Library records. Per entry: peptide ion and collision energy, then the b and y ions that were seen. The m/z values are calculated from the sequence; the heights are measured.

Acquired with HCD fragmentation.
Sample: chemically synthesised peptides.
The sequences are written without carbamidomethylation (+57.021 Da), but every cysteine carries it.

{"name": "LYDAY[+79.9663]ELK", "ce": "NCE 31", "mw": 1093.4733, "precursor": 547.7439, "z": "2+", "mz_array": [147.11, 260.20, 277.15, 389.24, 392.18, 491.20, 632.27, 703.31, 818.33, 835.29, 981.40], "intensity_array": [0.05, 0.09, 0.09, 0.04, 0.05, 0.03, 0.10, 0.27, 1.00, 0.02, 0.35], "ann": ["y(1)", "y(2)", "b(2)", "y(3)", "b(3)", "y(7)^2", "y(4)", "y(5)", "y(6)", "b(6)", "y(7)"]}

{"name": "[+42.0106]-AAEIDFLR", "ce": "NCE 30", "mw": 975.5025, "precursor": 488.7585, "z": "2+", "mz_array": [175.12, 185.09, 288.20, 314.13, 332.19, 427.22, 435.27, 550.30, 663.38, 792.43, 863.46], "intensity_array": [0.15, 0.31, 0.14, 0.35, 0.06, 0.03, 0.24, 0.81, 1.00, 0.33, 0.14], "ann": ["y(1)", "b(2)", "y(2)", "b(3)", "y(5)^2", "b(4)", "y(3)", "y(4)", "y(5)", "y(6)", "y(7)"]}

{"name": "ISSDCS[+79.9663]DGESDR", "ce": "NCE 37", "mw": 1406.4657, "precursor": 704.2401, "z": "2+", "mz_array": [175.12, 201.12, 290.15, 377.18, 403.18, 503.15, 506.22, 560.67, 563.24, 678.27, 845.27, 1005.30, 1120.32, 1207.36, 1294.39], "intensity_array": [0.41, 0.33, 0.09, 0.47, 0.06, 0.06, 0.12, 0.03, 1.00, 0.34, 0.13, 0.08, 0.08, 0.09, 0.09], "ann": ["y(1)", "b(2)", "y(2)", "y(3)", "b(4)", "y(8)^2", "y(4)", "y(9)^2", "y(5)", "y(6)", "y(7)", "y(8)", "y(9)", "y(10)", "y(11)"]}

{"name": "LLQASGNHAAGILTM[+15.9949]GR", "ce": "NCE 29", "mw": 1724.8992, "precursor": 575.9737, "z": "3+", "mz_array": [175.12, 227.18, 232.14, 240.62, 297.16, 355.23, 379.18, 411.22, 426.27, 446.74, 480.22, 510.76, 521.78, 578.80, 593.31, 607.31, 650.82, 686.34, 706.39, 750.37, 763.41, 806.91, 834.45, 892.46, 905.49, 1020.52, 1042.55, 1133.61], "intensity_array": [0.01, 0.39, 0.02, 0.01, 0.06, 0.17, 0.03, 0.01, 0.03, 0.01, 0.20, 0.02, 0.09, 0.02, 0.26, 0.10, 0.44, 1.00, 0.03, 0.86, 0.23, 0.19, 0.23, 0.02, 0.12, 0.04, 0.02, 0.02], "ann": ["y(1)", "b(2)", "y(2)", "y(4)^2", "y(5)^2", "b(3)", "y(3)", "b(8)^2", "b(4)", "b(9)^2", "y(4)", "b(11)^2", "y(10)^2", "y(11)^2", "y(5)", "y(12)^2", "y(13)^2", "y(14)^2", "y(6)", "y(15)^2", "y(7)", "y(16)^2", "y(8)", "b(9)", "y(9)", "b(11)", "y(10)", "b(12)"]}

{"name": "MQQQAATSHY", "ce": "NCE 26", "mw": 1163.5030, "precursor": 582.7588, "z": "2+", "mz_array": [182.08, 260.11, 319.14, 388.16, 406.17, 453.21, 492.22, 507.22, 516.22, 517.24, 578.26, 587.26, 649.29, 658.30, 759.35, 777.35, 846.38, 905.41, 1033.47], "intensity_array": [0.02, 0.84, 0.13, 0.26, 0.11, 0.16, 0.10, 0.26, 0.13, 0.20, 0.39, 0.14, 0.49, 0.07, 0.07, 0.42, 0.01, 1.00, 0.08], "ann": ["y(1)", "b(2)", "y(2)", "b(3)", "y(3)", "y(8)^2", "b(9)^2", "y(4)", "b(4)", "y(9)^2", "y(5)", "b(5)", "y(6)", "b(6)", "b(7)", "y(7)", "b(8)", "y(8)", "y(9)"]}

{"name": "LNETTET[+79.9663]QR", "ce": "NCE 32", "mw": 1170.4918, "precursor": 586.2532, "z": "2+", "mz_array": [175.12, 228.13, 303.18, 357.18, 357.64, 408.17, 458.22, 484.19, 529.71, 613.23, 714.28, 815.33, 944.37, 1058.42], "intensity_array": [0.23, 1.00, 0.55, 0.27, 0.02, 0.02, 0.06, 0.11, 0.03, 0.13, 0.71, 0.74, 0.40, 0.25], "ann": ["y(1)", "b(2)", "y(2)", "b(3)", "y(5)^2", "y(6)^2", "b(4)", "y(3)", "y(8)^2", "y(4)", "y(5)", "y(6)", "y(7)", "y(8)"]}

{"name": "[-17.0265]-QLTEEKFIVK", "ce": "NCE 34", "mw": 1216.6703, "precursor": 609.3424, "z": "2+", "mz_array": [147.11, 225.12, 246.18, 326.17, 359.27, 382.24, 446.76, 455.21, 497.28, 506.33, 553.83, 584.26, 634.43, 712.35, 763.47, 859.42, 892.51, 972.50, 993.56, 1071.57], "intensity_array": [1.00, 0.12, 0.65, 0.36, 0.16, 0.03, 0.04, 0.15, 0.42, 0.28, 0.03, 0.22, 0.28, 0.13, 0.39, 0.76, 0.21, 0.44, 0.13, 0.07], "ann": ["y(1)", "b(2)", "y(2)", "b(3)", "y(3)", "y(6)^2", "y(7)^2", "b(4)", "y(8)^2", "y(4)", "y(9)^2", "b(5)", "y(5)", "b(6)", "y(6)", "b(7)", "y(7)", "b(8)", "y(8)", "b(9)"]}

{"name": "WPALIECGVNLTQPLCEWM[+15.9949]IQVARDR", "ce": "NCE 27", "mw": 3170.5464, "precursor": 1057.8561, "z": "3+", "mz_array": [175.12, 284.14, 355.18, 468.26, 581.34, 595.81, 710.39, 740.35, 845.41, 870.42, 909.44, 959.97, 1016.51, 1026.51, 1073.53, 1123.06, 1140.55, 1151.58, 1231.59, 1296.11, 1352.65, 1354.68, 1409.20, 1444.71, 1493.24], "intensity_array": [0.19, 0.19, 0.52, 0.33, 0.29, 0.05, 0.24, 0.05, 0.33, 0.10, 0.14, 0.29, 0.19, 0.05, 0.43, 0.14, 0.05, 0.43, 0.57, 1.00, 0.71, 0.10, 0.33, 0.38, 0.24], "ann": ["y(1)", "b(2)", "b(3)", "b(4)", "b(5)", "y(9)^2", "b(6)", "y(11)^2", "y(13)^2", "b(7)", "y(14)^2", "y(15)^2", "y(16)^2", "b(9)", "y(17)^2", "y(18)^2", "b(10)", "y(19)^2", "y(20)^2", "y(21)^2", "y(22)^2", "b(12)", "y(23)^2", "y(24)^2", "y(25)^2"]}